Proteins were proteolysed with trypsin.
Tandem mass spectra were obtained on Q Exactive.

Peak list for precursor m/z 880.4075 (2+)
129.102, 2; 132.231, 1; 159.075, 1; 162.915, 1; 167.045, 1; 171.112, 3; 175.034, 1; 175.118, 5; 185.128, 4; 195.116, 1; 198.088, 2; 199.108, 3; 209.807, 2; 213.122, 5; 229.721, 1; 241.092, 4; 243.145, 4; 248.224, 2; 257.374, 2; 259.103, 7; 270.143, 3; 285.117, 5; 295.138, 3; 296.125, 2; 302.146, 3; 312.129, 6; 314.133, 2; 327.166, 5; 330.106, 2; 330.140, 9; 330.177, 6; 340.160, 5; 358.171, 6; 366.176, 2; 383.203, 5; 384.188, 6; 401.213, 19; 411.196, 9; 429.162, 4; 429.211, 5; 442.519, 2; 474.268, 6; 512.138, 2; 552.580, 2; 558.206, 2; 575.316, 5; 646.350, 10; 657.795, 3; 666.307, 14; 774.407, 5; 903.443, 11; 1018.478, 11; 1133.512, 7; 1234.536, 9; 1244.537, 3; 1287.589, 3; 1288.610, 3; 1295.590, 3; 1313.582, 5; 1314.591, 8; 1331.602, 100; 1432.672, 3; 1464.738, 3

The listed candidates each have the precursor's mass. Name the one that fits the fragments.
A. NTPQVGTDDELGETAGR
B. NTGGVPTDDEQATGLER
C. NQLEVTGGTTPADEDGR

Answer B: NTGGVPTDDEQATGLER. Totals of matched b and y ions: 1 for A, 13 for B and 1 for C.

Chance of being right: 99%
Fragment assignments: 159.075 [internal TG], 171.112 [internal GL], 175.118 [y1], 198.088 [b2-H2O], 199.108 [internal PT], 296.125 [internal PTD-H2O], 302.146 [a4], 312.129 [b4-H2O], 314.133 [internal PTD], 330.140 [b4], 358.171 [internal QATG], 401.213 [a5], 411.196 [b5-H2O], 429.162 [internal PTDD], 429.211 [b5], 474.268 [y4], 558.206 [internal PTDDE], 575.316 [y5], 646.350 [y6], 657.795 [y12-NH3++], 666.307 [y12++], 774.407 [y7], 903.443 [y8], 1018.478 [y9], 1133.512 [y10], 1234.536 [y11], 1313.582 [y12-H2O], 1314.591 [y12-NH3], 1331.602 [y12]